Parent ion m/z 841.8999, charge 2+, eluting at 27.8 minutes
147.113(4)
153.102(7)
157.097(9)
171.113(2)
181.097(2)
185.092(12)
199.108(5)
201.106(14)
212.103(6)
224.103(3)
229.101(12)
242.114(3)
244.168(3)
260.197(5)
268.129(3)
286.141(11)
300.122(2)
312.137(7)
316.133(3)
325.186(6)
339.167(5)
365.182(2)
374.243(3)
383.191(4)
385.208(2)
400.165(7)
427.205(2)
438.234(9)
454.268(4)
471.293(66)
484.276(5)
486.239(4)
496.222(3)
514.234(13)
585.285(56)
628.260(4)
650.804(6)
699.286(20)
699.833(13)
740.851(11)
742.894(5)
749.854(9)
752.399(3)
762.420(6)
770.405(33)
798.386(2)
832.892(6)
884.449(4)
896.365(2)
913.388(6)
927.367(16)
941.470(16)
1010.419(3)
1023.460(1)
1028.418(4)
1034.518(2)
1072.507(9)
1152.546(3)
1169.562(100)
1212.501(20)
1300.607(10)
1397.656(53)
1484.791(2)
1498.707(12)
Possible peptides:
  SPTPMPMGNPSDPNLK (prob. 0.99)
Monoisotopic mass: 1681.7804 Da
Precursor error: +2.9 ppm
Share of listed intensity explained: 82%
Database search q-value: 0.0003
Neutral mass: 1681.785 Da
Assignments: 147.113: y1+; 260.197: y2+; 374.243: y3+; 471.293: y4+; 770.405: y7+; 884.449: y8+; 941.470: y9+; 1072.507: y10+; 1169.562: y11+; 585.285: y11++; 1300.607: y12+; 650.804: y12++; 1397.656: y13+; 1498.707: y14+; 749.854: y14++; 798.386: y15++; 185.092: b2+; 286.141: b3+; 383.191: b4+; 514.234: b5+; 913.388: b9+; 1212.501: b12+; 454.268: y4-NH3+; 752.399: y7-H2O+; 1152.546: y11-NH3+; 740.851: y14-H2O++; 268.129: b3-H2O+; 365.182: b4-H2O+; 496.222: b5-H2O+; 896.365: b9-NH3+; 157.097: a2+; 486.239: a5+; 832.892: p-H2O++; 171.113: int. PT-CO; 181.097: int. PT-H2O; 199.108: int. PT; 201.106: int. PM-CO; 212.103: int. NP; 229.101: int. PM; 325.186: int. PNL; 400.165: int. PMGN; 628.260: int. PMPMGN

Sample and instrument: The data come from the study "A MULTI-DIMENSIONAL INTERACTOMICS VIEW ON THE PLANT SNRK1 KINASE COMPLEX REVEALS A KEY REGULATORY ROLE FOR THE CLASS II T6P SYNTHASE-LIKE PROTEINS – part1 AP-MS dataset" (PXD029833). Sample origin: Arabidopsis thaliana. Proteins were subjected to digestion with trypsin.